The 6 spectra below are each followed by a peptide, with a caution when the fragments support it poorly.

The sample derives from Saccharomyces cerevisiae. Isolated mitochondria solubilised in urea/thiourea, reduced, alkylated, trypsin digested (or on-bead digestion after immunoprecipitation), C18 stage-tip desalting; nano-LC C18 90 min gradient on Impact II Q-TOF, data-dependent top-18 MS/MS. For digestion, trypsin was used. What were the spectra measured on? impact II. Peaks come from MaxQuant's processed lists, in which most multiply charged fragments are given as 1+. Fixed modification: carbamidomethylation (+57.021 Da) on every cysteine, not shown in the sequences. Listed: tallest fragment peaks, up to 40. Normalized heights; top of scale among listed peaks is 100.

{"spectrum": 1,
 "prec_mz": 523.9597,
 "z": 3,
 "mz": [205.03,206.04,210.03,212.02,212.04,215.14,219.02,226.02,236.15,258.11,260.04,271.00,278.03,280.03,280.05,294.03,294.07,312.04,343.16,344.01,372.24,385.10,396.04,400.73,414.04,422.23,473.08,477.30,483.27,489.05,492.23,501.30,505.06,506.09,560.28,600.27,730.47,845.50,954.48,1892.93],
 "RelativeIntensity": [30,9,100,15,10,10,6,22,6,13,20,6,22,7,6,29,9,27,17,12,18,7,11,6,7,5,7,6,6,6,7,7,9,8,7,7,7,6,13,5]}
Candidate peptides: {"NDLQEQLPFIPKK": "toss-up, 60%"}
Fragment matches:
- b3, 343.16
- b5, 600.27
- y8-NH3++, 477.30

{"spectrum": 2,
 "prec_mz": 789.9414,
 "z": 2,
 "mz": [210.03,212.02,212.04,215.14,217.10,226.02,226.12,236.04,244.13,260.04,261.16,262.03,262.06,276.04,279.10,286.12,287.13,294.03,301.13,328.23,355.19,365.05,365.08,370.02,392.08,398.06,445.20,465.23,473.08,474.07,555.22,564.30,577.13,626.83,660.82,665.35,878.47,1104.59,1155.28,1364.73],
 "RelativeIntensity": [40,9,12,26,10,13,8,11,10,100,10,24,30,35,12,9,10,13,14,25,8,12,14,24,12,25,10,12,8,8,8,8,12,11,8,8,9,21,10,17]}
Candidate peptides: {"TLLFSATLDDKVQK": "toss-up, 60%"}
Fragment matches:
- b2, 215.14
- b3, 328.23
- y10, 1104.59
- y12, 1364.73

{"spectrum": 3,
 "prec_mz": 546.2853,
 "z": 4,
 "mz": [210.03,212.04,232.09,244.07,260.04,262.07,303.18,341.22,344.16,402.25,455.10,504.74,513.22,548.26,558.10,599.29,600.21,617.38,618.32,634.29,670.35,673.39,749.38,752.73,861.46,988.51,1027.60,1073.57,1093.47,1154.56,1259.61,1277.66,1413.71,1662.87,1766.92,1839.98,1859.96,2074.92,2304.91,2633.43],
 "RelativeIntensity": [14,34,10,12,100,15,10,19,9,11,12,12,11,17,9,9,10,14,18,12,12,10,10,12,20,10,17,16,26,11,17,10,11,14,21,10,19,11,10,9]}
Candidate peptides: {"TSVGASQQNHVDIDINSLKR": "toss-up, 60%"}
Fragment matches:
- y15, 1766.92
- y14-NH3, 1662.87
- y5, 617.38
- y18-H2O++, 988.51

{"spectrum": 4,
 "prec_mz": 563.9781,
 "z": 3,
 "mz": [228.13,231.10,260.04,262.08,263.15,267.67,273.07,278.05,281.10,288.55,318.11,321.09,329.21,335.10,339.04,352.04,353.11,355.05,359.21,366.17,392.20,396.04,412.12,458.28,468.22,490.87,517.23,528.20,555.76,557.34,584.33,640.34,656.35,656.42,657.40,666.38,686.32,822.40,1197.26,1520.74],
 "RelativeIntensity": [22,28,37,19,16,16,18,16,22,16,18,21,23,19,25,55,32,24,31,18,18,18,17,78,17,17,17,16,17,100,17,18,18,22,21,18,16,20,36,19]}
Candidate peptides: {"NLDTTLYNVVVVSPR": "toss-up, 60%"}
Fragment matches:
- y5, 557.34
- y4, 458.28
- b2, 228.13

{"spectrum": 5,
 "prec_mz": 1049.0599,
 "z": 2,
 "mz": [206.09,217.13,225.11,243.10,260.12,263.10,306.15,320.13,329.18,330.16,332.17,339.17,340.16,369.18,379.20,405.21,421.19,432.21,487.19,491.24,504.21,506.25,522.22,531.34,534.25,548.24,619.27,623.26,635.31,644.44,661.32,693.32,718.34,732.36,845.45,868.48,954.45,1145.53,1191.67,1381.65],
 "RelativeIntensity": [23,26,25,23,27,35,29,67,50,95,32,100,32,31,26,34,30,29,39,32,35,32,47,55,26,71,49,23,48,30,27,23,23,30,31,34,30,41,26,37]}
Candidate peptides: {"TTGFDITVASELM[+15.9949]AILALSK": "very likely, 90%"}
Source protein: C-1-tetrahydrofolate synthase, mitochondrial (MIS1, P09440); Organism: Saccharomyces cerevisiae; Order not shown by the fragments: T1-G3, F4-D5, T7-A9, S10-A14, L16-K20
Fragment matches:
- y5, 531.34
- b6, 635.31
- b5, 522.22
- b5-H2O, 504.21
- y6, 644.44
- b3, 260.12
- y11, 1191.67
- b7-H2O, 718.34

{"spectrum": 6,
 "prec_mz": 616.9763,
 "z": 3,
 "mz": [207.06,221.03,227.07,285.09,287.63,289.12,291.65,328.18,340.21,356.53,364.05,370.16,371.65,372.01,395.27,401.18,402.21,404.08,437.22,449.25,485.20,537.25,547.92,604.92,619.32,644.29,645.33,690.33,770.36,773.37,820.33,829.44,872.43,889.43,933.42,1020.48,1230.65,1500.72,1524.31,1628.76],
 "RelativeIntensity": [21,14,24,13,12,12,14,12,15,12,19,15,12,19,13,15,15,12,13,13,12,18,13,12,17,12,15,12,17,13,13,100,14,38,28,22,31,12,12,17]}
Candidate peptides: {"TRTDQISSMPGINEATK": "toss-up, 60%"}
Fragment matches:
- y8, 829.44
- b8, 889.43
- b9, 1020.48
- b8-NH3, 872.43